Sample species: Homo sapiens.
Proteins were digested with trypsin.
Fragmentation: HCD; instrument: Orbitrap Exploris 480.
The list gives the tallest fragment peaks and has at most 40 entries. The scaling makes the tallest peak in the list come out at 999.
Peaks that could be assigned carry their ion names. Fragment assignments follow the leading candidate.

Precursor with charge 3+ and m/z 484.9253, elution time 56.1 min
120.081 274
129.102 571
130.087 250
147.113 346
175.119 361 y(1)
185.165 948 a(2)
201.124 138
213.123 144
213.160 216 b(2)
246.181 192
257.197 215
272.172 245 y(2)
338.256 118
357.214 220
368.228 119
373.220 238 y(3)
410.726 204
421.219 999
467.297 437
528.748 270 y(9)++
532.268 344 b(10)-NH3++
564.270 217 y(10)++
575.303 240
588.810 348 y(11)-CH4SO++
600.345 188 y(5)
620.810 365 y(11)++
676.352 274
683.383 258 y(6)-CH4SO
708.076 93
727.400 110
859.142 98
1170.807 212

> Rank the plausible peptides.
LVLAGDHM[Oxidation]QVTPR
P(correct): 99%

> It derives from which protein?
3'-5' exoribonuclease HELZ2 (HELZ2, Q9BYK8), residues 937 to 949.

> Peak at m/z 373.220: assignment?
The ion at m/z 373.220 is y(3), corresponding to the last 3 residues (TPR), charge 1+.